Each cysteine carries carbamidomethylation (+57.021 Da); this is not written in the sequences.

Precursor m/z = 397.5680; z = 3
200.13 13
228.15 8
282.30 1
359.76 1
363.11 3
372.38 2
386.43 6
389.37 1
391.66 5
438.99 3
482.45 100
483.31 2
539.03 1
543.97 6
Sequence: NISVVDIFKR (99%)
Mods: none
Formula: C54H91N15O15
Calculated mass: 1189.6819 Da
Mass error: +0.2 ppm
Explained intensity: 84%
Bond coverage: 2 of 9
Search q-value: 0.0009
Order taken from the database: N1-I2, V4-R10
Ions assigned: 438.99 -> y7²⁺, 482.45 -> y8²⁺, 228.15 -> b2, 200.13 -> a2, 391.66 -> p-H2O³⁺

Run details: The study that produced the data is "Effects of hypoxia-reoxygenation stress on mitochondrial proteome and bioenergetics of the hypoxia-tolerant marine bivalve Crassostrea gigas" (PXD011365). Taxon: Magallana gigas. Conditions of this sample: material: gill mitochondria; extract: phosphoprotein-enriched mitochondrial proteins. Digest: trypsin. The fragment scans are low resolution (about ±0.5 m/z).